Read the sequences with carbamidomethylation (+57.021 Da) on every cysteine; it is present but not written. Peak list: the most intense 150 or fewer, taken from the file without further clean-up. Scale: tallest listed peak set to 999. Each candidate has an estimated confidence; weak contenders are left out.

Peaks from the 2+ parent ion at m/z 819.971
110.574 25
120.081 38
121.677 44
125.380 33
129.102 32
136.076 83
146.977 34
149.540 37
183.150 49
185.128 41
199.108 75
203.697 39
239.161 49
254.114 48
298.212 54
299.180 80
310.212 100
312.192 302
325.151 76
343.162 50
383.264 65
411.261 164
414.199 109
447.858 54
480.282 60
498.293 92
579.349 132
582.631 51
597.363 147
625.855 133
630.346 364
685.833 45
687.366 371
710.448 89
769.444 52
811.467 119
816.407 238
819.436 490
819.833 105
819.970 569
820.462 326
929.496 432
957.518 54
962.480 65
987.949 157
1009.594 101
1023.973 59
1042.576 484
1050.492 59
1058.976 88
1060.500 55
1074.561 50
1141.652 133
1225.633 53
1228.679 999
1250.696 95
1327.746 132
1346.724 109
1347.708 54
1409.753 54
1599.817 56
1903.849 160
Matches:
1. TPLVSVLLEGPPHSGK[Label:13C(6)15N(2)] - 99%
Calculated monoisotopic mass: 1637.9232 Da; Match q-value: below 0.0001; Organism: Homo sapiens; Observed mass: 1637.927 Da; Residues whose order the peaks leave open: P11-H13, S14-K16
Fragment ions:
ion	m/z
y3	299.18
y6	630.35
y7	687.37
y8	816.41
y9	929.50
y10	1042.58
y11	1141.65
y12	1228.68
y13	1327.75
y15++	769.44
b2	199.11
b3	312.19
b4	411.26
b5	498.29
b6	597.36
b7	710.45
b10	1009.59
b5-H2O	480.28
b6-H2O	579.35
a4	383.26
precursor-NH3++	811.47
precursor++	819.97
internal PLV	310.21

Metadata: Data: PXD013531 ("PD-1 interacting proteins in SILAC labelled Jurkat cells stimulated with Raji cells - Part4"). Organism of origin: Homo sapiens. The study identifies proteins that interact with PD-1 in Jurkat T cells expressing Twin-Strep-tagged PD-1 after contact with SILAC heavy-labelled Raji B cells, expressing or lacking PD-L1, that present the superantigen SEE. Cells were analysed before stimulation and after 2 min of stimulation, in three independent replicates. The protein sample was treated with trypsin for digestion. MS used: Orbitrap Fusion Lumos. The software merged each recognised isotope cluster into one peak at charge 1.